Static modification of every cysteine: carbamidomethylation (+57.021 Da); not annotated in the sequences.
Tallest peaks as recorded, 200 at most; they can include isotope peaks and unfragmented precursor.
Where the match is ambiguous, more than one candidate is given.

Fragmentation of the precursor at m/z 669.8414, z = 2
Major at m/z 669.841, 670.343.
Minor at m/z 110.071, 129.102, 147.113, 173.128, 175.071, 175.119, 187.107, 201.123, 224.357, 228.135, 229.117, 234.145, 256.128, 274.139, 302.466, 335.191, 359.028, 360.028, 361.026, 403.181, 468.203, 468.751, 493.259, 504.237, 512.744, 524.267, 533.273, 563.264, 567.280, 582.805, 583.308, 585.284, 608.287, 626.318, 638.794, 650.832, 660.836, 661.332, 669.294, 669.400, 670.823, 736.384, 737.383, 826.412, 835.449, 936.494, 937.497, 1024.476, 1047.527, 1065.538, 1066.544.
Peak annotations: 147.113 y1, 234.145 y2, 335.191 y3, 493.259 y5, 608.287 y6, 736.384 y7, 835.449 y8, 936.494 y9, 468.751 y9++, 1065.538 y10, 533.273 y10++, 582.805 y11++, 626.318 y12++, 175.071 b2, 274.139 b3, 403.181 b4, 129.102 y1-H2O, 1047.527 y10-H2O, 524.267 y10-H2O++, 256.128 b3-H2O, 585.284 b6-H2O, 660.836 prec-H2O++, 669.841 prec++, 173.128 internal TV-CO, 187.107 internal SV, 201.123 internal TV, 229.117 internal VE, 583.308 y11++ 13C, 661.332 prec-H2O++ 13C, 670.343 prec++ 13C, 737.383 y7 13C, 937.497 y9 13C, 1066.544 y10 13C
Peptide: SSVETVKDSATSK
How sure: 99%
Explained intensity: 80%; Backbone bonds with an ion: 11 of 12; Source protein: Alanine--tRNA ligase (A0A7M7QGL2); Species: Nasonia vitripennis

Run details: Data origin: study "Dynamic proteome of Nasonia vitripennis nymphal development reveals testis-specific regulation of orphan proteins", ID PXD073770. The sample under study is from Nasonia vitripennis. The digestion used trypsin. Mass spectrometer used: Q Exactive HF.